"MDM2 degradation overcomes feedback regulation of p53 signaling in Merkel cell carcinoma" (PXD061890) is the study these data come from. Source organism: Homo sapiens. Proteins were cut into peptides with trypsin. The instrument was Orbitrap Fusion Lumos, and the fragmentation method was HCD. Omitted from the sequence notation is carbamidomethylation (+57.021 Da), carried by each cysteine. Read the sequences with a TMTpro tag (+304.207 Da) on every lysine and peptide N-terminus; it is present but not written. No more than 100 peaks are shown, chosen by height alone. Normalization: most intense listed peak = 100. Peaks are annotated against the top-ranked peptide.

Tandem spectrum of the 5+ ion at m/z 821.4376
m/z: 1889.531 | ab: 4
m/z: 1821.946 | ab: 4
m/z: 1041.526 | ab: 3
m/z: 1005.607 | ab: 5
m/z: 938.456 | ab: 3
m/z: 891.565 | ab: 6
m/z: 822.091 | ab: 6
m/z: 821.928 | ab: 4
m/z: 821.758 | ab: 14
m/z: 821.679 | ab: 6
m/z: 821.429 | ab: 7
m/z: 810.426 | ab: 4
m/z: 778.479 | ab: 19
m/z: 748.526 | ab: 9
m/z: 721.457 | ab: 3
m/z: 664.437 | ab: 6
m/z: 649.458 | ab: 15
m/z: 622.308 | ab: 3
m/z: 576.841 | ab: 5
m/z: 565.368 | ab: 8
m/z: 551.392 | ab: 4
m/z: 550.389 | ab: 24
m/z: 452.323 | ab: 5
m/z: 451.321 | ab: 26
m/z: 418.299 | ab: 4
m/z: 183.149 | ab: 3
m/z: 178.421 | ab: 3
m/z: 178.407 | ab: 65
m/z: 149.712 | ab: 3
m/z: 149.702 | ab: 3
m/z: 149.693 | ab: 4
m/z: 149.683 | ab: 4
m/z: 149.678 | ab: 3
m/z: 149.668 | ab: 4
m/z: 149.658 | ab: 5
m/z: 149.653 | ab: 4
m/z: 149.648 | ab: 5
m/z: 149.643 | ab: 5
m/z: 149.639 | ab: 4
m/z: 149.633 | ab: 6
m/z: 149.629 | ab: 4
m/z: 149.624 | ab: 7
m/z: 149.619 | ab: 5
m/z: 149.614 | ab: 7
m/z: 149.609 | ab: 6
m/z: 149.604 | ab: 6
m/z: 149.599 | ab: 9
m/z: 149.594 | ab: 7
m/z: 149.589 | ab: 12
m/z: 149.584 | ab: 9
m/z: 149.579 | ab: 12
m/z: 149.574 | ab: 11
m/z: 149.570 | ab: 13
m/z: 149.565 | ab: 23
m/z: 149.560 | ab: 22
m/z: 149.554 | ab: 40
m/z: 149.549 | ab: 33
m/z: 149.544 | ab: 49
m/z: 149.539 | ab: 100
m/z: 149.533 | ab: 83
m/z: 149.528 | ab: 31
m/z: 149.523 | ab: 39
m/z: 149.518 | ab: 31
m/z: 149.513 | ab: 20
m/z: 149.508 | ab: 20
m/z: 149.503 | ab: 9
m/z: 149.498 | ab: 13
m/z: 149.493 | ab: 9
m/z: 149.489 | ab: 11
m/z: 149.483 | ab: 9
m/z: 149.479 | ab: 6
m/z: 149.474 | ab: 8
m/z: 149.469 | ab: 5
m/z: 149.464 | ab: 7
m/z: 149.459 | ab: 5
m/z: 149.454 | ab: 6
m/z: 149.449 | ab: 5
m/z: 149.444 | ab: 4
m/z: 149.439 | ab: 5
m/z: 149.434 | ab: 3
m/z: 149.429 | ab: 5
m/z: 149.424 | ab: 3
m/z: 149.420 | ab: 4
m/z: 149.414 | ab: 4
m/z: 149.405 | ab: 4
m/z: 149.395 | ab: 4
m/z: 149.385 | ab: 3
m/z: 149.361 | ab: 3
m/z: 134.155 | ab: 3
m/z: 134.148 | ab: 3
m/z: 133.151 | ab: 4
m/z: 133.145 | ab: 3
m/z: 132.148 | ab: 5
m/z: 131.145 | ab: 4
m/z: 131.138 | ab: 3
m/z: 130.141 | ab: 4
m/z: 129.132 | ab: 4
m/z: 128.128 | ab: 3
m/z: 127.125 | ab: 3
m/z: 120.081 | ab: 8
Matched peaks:
- imm(F), 120.081
- reporter ion, 127.125
- reporter ion, 128.128
- reporter ion, 129.132
- reporter ion, 130.141
- reporter ion, 131.138
- reporter ion, 131.145
- reporter ion, 132.148
- reporter ion, 133.145
- reporter ion, 133.151
- reporter ion, 134.148
- reporter ion, 134.155
- b_1, 418.299
- y_1, 451.321
- y_1 iso1, 452.323
- y_2, 550.389
- y_2 iso1, 551.392
- b_2, 565.368
- y_3, 649.458
- b_3, 664.437
- b_4, 721.457
- y_4, 748.526
- b_5, 778.479
- b_6, 891.565
- b_7, 1005.607
Possible identities:
#1 LFVGGLNFNTDEQALEDHFSSFGPISEVVVVK (0.90)
Modifications: only the fixed ones; Molecular formula: C176[13C]14H290N40[15N]4O56; Theoretical neutral mass: 4102.1548 Da; Intensity explained: 16%; Backbone bonds with an ion: 11 of 31; Species: Homo sapiens